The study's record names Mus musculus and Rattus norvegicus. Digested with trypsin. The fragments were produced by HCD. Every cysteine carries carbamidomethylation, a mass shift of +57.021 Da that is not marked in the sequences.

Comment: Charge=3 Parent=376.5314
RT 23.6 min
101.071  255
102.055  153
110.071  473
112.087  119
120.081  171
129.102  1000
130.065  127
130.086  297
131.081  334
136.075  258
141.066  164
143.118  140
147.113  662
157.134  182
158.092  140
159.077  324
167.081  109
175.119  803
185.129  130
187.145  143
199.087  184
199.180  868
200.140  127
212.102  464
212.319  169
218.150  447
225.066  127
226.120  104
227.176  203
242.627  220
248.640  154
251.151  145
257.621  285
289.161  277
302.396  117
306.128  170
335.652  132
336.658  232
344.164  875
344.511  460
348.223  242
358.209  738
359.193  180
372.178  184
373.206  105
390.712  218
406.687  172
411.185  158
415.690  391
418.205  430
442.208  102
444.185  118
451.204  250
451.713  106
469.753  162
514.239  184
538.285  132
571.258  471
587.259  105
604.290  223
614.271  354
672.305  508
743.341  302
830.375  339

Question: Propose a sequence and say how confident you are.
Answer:
1. LLASATGHSDR - near certain

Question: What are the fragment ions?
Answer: 110.071 -> imm H, 112.087 -> imm R-NH3, 158.092 -> y1-NH3+, 175.119 -> y1+, 199.180 -> a2+, 227.176 -> b2+, 257.621 -> y4++, 336.658 -> y6++, 372.178 -> y7++, 406.687 -> y8-H2O++, 415.690 -> y8++, 442.208 -> y9-H2O++, 451.204 -> y9++, 451.713 -> y9++ M+1, 514.239 -> y4+, 571.258 -> y5+, 672.305 -> y6+, 743.341 -> y7+, 830.375 -> y8+

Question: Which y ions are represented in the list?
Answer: y1, y4, y5, y6, y7, y8 and y9.

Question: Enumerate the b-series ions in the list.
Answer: b2.

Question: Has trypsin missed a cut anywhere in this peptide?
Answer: None present.

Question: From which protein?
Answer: Echinoderm microtubule-associated protein-like 6 (Eml6, Q5SQM0, Mus musculus), residues 142 to 152 (other genes whose proteins hold it: 2).